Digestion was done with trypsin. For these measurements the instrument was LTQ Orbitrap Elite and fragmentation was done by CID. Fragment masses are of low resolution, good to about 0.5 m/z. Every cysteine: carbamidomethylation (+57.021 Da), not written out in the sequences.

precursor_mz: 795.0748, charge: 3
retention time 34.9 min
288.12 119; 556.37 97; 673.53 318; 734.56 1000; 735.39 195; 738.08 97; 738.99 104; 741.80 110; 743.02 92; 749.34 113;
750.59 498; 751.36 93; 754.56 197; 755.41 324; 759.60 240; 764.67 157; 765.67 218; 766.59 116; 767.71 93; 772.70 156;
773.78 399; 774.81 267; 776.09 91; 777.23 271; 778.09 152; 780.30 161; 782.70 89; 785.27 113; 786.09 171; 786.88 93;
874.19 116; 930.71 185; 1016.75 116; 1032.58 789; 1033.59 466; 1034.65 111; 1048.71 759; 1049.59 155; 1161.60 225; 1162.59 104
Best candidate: SAEHVLTM(+15.99)LNEHEVKFVDLR
Certainty: strong, 90%
Chemical formula: C104H167N29O33S
Calculated mass: 2382.2002 Da
Explained intensity: 20%
Bond coverage: 4 of 19
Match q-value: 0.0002
Precursor neutral mass: 2382.203 Da
What each peak is: 1048.71 y17++ or b18++; 777.23 y6; 754.56 b13++; 930.71 y15++; 778.09 y6 13C; 288.12 y2 or b3; 874.19 y14++